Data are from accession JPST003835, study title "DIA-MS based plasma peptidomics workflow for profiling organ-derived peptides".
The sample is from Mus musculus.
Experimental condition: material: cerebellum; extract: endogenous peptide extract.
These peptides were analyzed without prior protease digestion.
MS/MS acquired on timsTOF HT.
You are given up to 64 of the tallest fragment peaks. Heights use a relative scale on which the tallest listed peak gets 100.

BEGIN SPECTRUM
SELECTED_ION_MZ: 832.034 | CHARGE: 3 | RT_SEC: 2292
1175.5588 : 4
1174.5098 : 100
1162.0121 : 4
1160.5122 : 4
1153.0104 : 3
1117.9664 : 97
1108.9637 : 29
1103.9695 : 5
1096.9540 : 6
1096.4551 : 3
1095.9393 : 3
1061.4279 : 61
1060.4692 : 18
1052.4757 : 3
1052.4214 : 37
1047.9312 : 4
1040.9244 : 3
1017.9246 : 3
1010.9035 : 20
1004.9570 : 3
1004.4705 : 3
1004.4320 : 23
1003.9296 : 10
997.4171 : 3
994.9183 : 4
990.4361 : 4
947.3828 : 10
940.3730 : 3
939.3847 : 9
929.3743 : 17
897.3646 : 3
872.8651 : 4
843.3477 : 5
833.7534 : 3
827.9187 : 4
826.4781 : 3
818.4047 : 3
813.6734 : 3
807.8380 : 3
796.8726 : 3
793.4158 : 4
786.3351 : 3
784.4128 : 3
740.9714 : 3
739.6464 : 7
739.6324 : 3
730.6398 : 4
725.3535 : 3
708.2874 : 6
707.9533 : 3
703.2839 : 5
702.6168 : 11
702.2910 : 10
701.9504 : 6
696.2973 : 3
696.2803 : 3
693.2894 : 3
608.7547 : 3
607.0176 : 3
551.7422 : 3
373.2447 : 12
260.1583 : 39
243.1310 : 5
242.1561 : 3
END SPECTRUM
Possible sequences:
- [Acetyl]-ADPRQEFDTMEDHAGDYTLLQ (confidence 90%)
Elemental formula: C106H156N28O40S | Calculated monoisotopic mass: 2493.0754 Da | Backbone bonds with an ion: 8 of 20 | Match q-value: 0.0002 | Source protein: Microtubule-associated protein tau (Mapt, P10637) | Location: 2-22 | Species: Mus musculus | Neutral mass: 2493.080 Da | Residues whose order the peaks leave open: A1-T9, M10-H13, G15-D16
Annotated peaks: 260.1583: y2 +LQ | 373.2447: y3 +L | 551.7422: b9 2+ | 807.8380: b13 2+ | 843.3477: b14 2+ +A | 929.3743: b16 2+ +GD | 1010.9035: b17 2+ +Y | 1061.4279: b18 2+ +T | 1117.9664: b19 2+ +L | 1174.5098: b20 2+ +L | 243.1310: y2-NH3 | 608.7547: b10-NH3 2+ | 1052.4214: b18-H2O 2+ | 1108.9637: b19-H2O 2+